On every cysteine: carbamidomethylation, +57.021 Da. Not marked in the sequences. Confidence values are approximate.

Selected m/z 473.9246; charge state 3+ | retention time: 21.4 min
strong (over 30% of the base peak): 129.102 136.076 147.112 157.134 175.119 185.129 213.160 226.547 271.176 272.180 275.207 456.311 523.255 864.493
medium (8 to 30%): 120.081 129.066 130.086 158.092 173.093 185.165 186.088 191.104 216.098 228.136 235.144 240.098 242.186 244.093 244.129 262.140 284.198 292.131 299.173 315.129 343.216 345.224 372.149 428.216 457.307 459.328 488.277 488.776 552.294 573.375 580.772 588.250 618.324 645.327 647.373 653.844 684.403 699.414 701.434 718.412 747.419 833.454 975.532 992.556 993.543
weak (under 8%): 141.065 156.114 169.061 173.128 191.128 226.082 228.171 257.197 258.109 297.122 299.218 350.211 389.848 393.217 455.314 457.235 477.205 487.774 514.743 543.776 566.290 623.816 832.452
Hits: {"IANEQYQNAIKK": "confident, 99%"}
Molecular formula: C62H102N18O20
Calculated mass: 1418.7518 Da
Share of listed intensity explained: 38%
Cleavages seen: 10 of 11
Protein's organism: Fervidobacterium pennivorans
Observed mass: 1418.752 Da
Residues whose order the peaks leave open: A9-I10
Annotation: y1-H2O (129.102) | y1-NH3 (130.086) | imm(Y) (136.076) | y1 (147.112) | a2 (157.134) | b2 (185.129) | y2-H2O (257.197) | a3 (271.176) | y2 (275.207) | internal ANE-H2O (297.122) | b3 (299.173) | internal ANE (315.129) | b4 (428.216) | y4 (459.328) | y9-H2O++ (552.294) | y5 (573.375) | y10++ (618.324) | y11-NH3++ (645.327) | y11++ (653.844) | y6-NH3 (684.403) | y6 (701.434) | y7 (864.493) | y8-NH3 (975.532) | y8 (992.556)

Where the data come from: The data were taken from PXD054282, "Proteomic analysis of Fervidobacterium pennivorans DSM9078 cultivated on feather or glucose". Organism of origin: Fervidobacterium pennivorans DSM 9078. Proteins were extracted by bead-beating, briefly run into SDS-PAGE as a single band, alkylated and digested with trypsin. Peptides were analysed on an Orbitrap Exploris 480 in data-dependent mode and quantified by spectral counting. Proteins were cut into peptides with trypsin. Note that the instrument was Orbitrap Exploris 480.